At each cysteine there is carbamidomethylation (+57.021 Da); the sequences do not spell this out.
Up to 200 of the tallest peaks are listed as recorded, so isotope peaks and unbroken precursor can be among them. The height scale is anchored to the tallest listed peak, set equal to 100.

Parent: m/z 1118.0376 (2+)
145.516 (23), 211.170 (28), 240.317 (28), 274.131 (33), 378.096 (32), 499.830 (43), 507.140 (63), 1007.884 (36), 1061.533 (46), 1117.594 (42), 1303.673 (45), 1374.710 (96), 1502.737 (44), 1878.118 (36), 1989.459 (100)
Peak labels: y13 1374.710 | b4 507.140 | y12 1303.673 | b3 378.096
Peptide matches: {"DM[Oxidation]DELLQALEGAQSESELLK": "90%"}
Calculated mass: 2234.0624 Da
Precursor error: -0.8 ppm
Intensity explained: 34%
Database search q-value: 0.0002
Protein match: Mitotic spindle assembly checkpoint protein MAD1 (LOC113504159, A0A7E5WPQ0)
Position in protein: 216-235
Species: Trichoplusia ni
Order not fixed by the main ion series: D1-D3, L5-Q7, L9-K20

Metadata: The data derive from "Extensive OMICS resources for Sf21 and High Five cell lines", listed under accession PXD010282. The study's record names Spodoptera frugiperda and Trichoplusia ni. The sample: strain: High Five; material: cells; extract: tryptic peptides, high pH reversed-phase prefractionated; method: MaxQuant Andromeda peak list, HCD FTMS. Digest: trypsin. Fragments with a clear isotope pattern were recalculated as singly charged ions.